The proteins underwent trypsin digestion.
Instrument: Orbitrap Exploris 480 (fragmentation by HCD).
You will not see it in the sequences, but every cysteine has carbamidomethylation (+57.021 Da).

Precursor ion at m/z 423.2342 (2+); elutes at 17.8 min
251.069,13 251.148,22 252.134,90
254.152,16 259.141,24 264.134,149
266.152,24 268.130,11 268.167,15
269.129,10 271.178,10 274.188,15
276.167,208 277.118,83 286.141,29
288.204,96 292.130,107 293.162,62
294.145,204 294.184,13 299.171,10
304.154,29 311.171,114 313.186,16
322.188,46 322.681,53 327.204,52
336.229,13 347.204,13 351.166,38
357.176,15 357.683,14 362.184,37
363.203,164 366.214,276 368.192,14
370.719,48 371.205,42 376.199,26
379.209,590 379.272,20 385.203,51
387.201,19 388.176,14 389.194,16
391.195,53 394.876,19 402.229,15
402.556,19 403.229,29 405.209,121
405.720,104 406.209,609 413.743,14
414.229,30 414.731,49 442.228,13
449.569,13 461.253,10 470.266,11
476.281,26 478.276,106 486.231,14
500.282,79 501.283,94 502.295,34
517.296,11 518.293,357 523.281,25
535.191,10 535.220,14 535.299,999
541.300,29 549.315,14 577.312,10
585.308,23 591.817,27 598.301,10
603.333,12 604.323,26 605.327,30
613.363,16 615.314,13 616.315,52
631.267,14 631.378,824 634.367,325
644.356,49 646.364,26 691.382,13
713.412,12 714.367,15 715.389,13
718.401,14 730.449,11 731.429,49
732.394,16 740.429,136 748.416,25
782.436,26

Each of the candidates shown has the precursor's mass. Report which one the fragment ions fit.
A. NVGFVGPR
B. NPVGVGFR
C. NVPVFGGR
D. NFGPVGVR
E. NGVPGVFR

B, namely NPVGVGFR. Matched b and y ions: 2 for A, 8 for B, 4 for C, 3 for D and 5 for E.

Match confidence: almost certain, 99%
Interpreted peaks:
ion	m/z
PVG internal	254.152
b3-H2O	293.162
b3-NH3	294.145
b3	311.171
VGVG internal	313.186
y2	322.188
b4-NH3	351.166
y3-NH3	362.184
y7(2+)	366.214
b4	368.192
y3	379.209
prec-H2O(2+)	414.229
y4-NH3	461.253
y4	478.276
y5	535.299
y6	634.367